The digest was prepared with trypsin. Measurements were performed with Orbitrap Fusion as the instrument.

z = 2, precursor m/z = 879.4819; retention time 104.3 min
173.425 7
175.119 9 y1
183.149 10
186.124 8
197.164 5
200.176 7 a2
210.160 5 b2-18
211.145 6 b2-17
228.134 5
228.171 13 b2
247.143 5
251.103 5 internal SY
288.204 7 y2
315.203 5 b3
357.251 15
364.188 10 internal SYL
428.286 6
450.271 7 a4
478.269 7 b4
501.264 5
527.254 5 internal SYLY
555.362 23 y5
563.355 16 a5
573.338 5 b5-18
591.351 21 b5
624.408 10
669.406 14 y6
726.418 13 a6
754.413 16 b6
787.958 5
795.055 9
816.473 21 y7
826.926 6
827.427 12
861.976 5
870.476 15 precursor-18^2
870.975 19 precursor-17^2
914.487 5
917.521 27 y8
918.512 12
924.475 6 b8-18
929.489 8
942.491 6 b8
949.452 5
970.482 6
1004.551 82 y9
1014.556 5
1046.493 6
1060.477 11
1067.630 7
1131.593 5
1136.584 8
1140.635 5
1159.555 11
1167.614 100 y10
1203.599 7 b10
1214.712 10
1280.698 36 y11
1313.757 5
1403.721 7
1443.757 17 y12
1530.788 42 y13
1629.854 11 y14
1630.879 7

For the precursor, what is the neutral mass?
1756.949 Da. Working: subtract the proton mass 1.00728 from the m/z, then multiply by 2.

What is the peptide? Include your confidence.
KVSYLYSTFNPAVLR
Probability: 99%

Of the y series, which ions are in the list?
y1, y2, y5, y6, y7, y8, y9, y10, y11, y12, y13 and y14.